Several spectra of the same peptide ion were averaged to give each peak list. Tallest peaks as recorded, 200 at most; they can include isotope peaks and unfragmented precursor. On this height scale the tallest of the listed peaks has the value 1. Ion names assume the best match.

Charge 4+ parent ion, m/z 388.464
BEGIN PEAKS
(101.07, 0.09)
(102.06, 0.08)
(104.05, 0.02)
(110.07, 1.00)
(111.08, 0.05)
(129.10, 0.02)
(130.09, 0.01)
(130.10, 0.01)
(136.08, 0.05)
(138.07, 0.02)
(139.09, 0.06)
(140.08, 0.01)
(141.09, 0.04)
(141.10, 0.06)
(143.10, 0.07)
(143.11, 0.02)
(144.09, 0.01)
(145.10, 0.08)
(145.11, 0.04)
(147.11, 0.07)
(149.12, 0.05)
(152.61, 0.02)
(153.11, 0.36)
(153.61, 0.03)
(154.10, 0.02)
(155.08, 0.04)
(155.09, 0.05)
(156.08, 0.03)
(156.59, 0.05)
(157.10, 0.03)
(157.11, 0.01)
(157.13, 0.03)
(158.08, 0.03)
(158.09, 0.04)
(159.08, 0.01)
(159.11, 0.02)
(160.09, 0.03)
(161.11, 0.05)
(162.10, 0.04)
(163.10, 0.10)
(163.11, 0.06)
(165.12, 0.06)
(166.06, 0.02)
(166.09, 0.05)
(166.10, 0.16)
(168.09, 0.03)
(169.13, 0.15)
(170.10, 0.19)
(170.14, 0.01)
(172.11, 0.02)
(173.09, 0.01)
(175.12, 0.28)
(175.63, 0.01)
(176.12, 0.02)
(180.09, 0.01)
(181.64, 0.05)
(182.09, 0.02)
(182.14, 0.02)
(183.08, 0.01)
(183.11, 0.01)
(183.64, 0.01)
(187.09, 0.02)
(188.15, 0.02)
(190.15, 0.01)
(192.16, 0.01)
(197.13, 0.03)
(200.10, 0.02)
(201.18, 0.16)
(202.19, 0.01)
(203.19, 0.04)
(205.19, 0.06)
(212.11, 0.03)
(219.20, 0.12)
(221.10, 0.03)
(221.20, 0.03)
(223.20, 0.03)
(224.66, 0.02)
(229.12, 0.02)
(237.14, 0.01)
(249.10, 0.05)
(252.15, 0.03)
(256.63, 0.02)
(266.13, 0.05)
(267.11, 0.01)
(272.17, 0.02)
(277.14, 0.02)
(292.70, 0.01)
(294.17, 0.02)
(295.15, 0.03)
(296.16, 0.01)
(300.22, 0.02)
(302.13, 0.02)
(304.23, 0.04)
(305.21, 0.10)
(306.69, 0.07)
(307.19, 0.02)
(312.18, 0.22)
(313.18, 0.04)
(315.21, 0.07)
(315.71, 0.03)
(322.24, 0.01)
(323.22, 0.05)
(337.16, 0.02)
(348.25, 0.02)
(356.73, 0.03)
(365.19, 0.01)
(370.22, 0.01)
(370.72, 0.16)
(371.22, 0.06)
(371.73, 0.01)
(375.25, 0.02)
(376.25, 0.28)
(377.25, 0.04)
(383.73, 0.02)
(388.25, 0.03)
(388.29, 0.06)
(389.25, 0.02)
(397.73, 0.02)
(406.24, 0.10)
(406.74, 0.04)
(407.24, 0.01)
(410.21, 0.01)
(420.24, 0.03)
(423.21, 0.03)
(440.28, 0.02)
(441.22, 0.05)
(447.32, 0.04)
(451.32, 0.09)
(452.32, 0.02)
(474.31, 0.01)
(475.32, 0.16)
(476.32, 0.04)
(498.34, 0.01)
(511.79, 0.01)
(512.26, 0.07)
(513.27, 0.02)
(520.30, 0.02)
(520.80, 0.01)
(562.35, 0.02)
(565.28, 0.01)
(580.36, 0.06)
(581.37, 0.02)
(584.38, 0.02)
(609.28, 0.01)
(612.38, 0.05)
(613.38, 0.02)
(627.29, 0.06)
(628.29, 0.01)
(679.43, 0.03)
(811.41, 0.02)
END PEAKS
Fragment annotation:
ion	m/z
y1	175.12
y2	312.18
y2 2+	156.59
y3	441.22
y4	512.26
y4 2+	256.63
y5	627.29
y7	811.41
b1	376.25
b2	475.32
b3	612.38
b3 2+	306.69
b4 2+	370.72
b5 2+	406.24
b7 2+	520.30
y1-H2O	157.11
y1-NH3	158.09
y2-H2O	294.17
y2-NH3	295.15
y3-H2O	423.21
y3-H2O 2+	212.11
y5-H2O	609.28
b5-NH3 2+	397.73
b7-NH3 2+	511.79
a1	348.25
a2	447.32
a3	584.38
int QA-CO	172.11
int QA	200.10
int LD	229.12
int VH	237.14
int EH-H2O	249.10
int HQ	266.13
int EH	267.11
int QAL	313.18
int HQA	337.16
int VHQ	365.19
Imm-Q	101.07
Imm-E	102.06
Imm-H	110.07
whole tag	305.21
Imm-H M+1	111.08
y1 M+1	176.12
b3 2+ M+1	307.19
b4 2+ M+1	371.22
b4 2+ M+2	371.73
b1 M+1	377.25
b5 2+ M+1	406.74
b5 2+ M+2	407.24
b2 M+1	476.32
y4 M+1	513.27
b7 2+ M+1	520.80
b3 M+1	613.38
y5 M+1	628.29
Rank 1: [+304.2054]-AVHQALDAEHR, firm, 99%
PTMs: an iTRAQ 8-plex tag on the N-terminus; Bond coverage: 10 of 10; Organism: Escherichia coli

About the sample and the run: Source organism: Escherichia coli. These are HCD spectra.